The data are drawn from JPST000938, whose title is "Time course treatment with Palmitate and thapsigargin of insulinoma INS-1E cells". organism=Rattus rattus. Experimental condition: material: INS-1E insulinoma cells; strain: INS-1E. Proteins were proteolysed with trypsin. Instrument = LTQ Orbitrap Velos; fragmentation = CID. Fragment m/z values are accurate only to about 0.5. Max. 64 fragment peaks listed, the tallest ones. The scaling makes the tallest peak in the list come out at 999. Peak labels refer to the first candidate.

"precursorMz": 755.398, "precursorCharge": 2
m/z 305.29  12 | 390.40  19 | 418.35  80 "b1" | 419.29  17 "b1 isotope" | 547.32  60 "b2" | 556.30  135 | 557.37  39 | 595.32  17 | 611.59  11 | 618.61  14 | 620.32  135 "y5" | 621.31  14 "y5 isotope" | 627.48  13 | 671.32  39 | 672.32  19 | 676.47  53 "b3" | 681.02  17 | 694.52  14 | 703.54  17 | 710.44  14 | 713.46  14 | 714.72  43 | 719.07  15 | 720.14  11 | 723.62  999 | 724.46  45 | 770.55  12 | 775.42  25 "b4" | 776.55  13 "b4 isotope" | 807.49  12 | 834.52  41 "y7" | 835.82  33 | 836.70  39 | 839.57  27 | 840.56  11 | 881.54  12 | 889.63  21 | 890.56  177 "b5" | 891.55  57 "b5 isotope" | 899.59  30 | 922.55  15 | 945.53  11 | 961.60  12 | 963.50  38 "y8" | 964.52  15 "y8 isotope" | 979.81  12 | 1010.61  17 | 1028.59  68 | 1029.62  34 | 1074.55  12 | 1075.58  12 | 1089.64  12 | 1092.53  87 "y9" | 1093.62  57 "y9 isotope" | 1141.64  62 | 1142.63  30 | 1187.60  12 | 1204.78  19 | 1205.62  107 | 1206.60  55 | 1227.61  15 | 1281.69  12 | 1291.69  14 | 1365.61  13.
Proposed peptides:
- [iTRAQ8plex]-IEEVDAQM[Oxidation]VR: 0.99
Theoretical neutral mass: 1508.7811 Da
Share of listed intensity explained: 28%
Backbone bonds with an ion: 5 of 9
Order not shown by the fragments: A6-R10